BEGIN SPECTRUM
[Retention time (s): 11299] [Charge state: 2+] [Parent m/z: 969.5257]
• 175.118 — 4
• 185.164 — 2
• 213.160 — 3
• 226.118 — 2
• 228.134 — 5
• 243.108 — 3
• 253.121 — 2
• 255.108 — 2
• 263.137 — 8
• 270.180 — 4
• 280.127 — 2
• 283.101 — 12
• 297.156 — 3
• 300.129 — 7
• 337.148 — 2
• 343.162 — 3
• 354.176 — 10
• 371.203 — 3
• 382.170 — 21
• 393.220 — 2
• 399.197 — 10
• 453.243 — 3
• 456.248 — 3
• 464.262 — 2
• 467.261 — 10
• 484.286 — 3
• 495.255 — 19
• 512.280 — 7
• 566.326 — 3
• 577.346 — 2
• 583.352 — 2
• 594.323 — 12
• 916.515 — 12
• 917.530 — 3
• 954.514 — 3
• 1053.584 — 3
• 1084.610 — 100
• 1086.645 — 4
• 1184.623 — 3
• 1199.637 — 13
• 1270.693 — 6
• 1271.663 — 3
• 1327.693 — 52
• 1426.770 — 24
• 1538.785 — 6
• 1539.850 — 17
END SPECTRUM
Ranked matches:
1) GNAGVLVGADPAPELLAAFR (confidence 0.95)
Modifications: none | Formula: C87H140N24O26 | Theoretical neutral mass: 1937.0371 Da | Share of listed intensity explained: 81% | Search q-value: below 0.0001 | Precursor neutral mass: 1937.037 Da
Assignments:
175.118 → y1
185.164 → internal VL-CO
213.160 → internal VL
228.134 → internal AGV
243.108 → b3
270.180 → internal GVL
283.101 → b4-NH3
300.129 → b4
343.162 → internal VGAD
371.203 → a5
382.170 → b5-NH3
393.220 → y3
399.197 → b5
464.262 → y4
484.286 → a6
495.255 → b6-NH3
512.280 → b6
577.346 → y5
594.323 → b7-NH3
916.515 → y8
1084.610 → y10
1199.637 → y11
1327.693 → y13
1426.770 → y14
1539.850 → y15

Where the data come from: organism=Pseudomonas aeruginosa PAO1. Sample conditions: material: cells; medium: M9 minimal medium; time: 16 h (mid-log phase). Proteins were digested with trypsin. Analysis was carried out on Q Exactive.